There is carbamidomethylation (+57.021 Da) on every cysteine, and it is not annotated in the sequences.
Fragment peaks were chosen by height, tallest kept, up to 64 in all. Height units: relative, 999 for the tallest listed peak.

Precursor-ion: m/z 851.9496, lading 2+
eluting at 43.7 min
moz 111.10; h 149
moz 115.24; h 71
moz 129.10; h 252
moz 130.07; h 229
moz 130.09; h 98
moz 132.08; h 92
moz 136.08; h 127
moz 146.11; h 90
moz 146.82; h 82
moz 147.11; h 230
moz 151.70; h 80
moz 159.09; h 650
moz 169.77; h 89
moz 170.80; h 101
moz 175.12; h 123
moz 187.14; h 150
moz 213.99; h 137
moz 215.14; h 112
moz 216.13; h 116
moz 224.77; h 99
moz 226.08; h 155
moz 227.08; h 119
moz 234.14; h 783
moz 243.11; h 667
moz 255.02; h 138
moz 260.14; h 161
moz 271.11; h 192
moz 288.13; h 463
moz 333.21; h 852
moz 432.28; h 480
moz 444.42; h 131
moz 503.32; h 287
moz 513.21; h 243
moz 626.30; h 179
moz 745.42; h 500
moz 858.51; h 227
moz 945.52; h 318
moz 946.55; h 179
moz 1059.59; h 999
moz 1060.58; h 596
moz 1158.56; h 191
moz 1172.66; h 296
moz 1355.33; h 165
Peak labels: y1-H2O 129.10, y1-NH3 130.09, y1 147.11, imm(W) 159.09, y2-H2O 216.13, y2 234.14, int. NQ 243.11, a2 260.14, b2 288.13, y3 333.21, y4 432.28, y5 503.32, b4-NH3 513.21, b5-NH3 626.30, y7 745.42, y8 858.51, y10 1059.59, y11 1172.66
Best match: WTNQLNSLNQAVVSK isolated at M+1
Conf.: 90%
PTMs: none
Theoretical neutral mass: 1700.8846 Da
From protein: COP9 signalosome complex subunit 2 (COPS2, P61201)
Protein positions: 427-441
Taxon: Homo sapiens
Measured neutral mass: 1701.885 Da (M+1 peak)

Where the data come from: The sample comes from Homo sapiens. The sample was digested using trypsin. Precursors were fragmented using HCD.